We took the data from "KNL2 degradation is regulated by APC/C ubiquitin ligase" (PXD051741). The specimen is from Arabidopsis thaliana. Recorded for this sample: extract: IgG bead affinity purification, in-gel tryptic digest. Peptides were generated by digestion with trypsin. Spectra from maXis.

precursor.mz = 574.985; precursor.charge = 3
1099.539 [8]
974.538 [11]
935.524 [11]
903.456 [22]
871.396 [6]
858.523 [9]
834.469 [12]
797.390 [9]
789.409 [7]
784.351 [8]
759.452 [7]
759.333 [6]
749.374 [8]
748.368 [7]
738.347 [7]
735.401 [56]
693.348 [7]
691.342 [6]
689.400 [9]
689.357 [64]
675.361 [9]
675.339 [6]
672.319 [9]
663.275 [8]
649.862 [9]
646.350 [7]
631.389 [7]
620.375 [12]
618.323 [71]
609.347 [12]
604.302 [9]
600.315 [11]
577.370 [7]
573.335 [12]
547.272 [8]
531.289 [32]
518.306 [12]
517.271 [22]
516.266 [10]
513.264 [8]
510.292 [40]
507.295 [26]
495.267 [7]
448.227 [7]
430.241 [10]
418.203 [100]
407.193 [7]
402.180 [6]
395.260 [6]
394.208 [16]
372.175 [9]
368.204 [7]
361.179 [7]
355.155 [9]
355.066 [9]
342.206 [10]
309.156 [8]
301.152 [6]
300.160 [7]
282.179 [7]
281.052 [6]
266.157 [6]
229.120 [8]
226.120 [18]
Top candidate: SLPQPALLDVASIGADR
How sure: very likely, 90%
Formula: C75H127N21O25
Calculated mass: 1721.9312 Da
Intensity explained: 48%
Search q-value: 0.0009
Measured neutral mass: 1721.933 Da
Specificity: one end was not made by the enzyme
Fragment matches: 361.179 (y3), 418.203 (y4), 531.289 (y5), 618.323 (y6), 689.357 (y7), 903.456 (y9), 935.524 (b9), 600.315 (y6-H2O), 301.152 (y6-NH3++), 689.400 (b7-H2O), 282.179 (PAL internal), 394.208 (PQPA internal), 507.295 (PQPAL internal), 510.292 (PALLD internal), 620.375 (PQPALL internal)